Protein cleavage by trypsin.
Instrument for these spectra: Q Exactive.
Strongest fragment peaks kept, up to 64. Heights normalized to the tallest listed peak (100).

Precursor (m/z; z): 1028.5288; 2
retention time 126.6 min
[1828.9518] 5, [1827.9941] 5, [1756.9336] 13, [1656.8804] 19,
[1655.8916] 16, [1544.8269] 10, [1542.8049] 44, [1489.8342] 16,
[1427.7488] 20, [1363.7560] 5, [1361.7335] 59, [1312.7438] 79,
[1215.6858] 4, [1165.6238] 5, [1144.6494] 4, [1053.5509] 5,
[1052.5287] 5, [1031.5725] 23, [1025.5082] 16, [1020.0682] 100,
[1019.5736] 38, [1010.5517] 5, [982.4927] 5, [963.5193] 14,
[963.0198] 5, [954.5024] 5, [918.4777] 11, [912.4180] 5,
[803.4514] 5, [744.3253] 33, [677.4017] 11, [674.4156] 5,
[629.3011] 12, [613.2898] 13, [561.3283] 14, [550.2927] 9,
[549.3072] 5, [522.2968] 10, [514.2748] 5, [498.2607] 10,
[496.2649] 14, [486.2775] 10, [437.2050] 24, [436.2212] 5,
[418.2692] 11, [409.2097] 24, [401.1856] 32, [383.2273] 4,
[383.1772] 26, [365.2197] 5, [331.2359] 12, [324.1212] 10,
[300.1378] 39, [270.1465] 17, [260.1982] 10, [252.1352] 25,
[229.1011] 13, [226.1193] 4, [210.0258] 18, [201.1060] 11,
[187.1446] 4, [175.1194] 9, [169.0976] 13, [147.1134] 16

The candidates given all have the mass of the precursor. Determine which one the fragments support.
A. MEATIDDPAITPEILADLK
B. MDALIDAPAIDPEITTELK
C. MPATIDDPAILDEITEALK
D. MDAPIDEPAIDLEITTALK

MPATIDDPAILDEITEALK, listed as C.

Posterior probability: 99%
Labelled peaks: y(1)+ = 147.1134; int PA = 169.0976; a(2)+ = 201.1060; b(2)+ = 229.1011; int PAT-H2O = 252.1352; y(2)+ = 260.1982; int PAT = 270.1465; b(3)+ = 300.1378; y(3)+ = 331.2359; b(4)-H2O+ = 383.1772; b(4)+ = 401.1856; a(5)+ = 486.2775; b(5)-H2O+ = 496.2649; int PATID = 498.2607; b(5)+ = 514.2748; y(5)+ = 561.3283; int PATIDD = 613.2898; b(6)+ = 629.3011; y(6)+ = 674.4156; b(7)+ = 744.3253; y(7)+ = 803.4514; b(9)+ = 912.4180; y(8)+ = 918.4777; y(18)-NH3++ = 954.5024; y(18)++ = 963.0198; b(10)+ = 1025.5082; y(9)+ = 1031.5725; y(10)+ = 1144.6494; y(11)+ = 1215.6858; y(12)+ = 1312.7438; y(13)+ = 1427.7488; y(14)+ = 1542.8049; y(15)+ = 1655.8916; y(16)+ = 1756.9336; y(17)+ = 1827.9941